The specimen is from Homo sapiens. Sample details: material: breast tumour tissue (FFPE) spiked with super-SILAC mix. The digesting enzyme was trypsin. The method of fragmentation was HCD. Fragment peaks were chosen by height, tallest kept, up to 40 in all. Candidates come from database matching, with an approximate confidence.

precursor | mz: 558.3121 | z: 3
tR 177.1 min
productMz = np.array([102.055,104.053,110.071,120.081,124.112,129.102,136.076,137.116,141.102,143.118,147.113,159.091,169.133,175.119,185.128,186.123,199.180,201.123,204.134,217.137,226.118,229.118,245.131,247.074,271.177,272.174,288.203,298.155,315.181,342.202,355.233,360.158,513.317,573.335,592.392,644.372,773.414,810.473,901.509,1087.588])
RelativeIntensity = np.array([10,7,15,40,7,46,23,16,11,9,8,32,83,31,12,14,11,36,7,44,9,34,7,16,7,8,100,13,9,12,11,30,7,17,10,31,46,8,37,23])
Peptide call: LMDLLWKEAGLDLR - confident
Molecular formula: C76H125N19O21S
Theoretical neutral mass: 1671.9018 Da
Backbone bonds with an ion: 9 of 13
From protein: Phosphatidylinositol 4,5-bisphosphate 3-kinase catalytic subunit beta isoform (PIK3CB, P42338)
Measured neutral mass: 1671.914 Da
Marked peaks: 175.119 (y1 +R), 288.203 (y2 +L), 573.335 (y5 +GLD), 644.372 (y6 +A), 773.414 (y7 +E), 901.509 (y8 +K), 1087.588 (y9 +W), 245.131 (b2 +LM), 360.158 (b3 +D), 271.177 (y2-NH3), 217.137 (a2), 201.123 (int. DL-CO), 229.118 (int. DL), 247.074 (int. MD), 315.181 (int. WK), 342.202 (int. DLL), 102.055 (E immonium), 104.053 (M immonium), 159.091 (W immonium)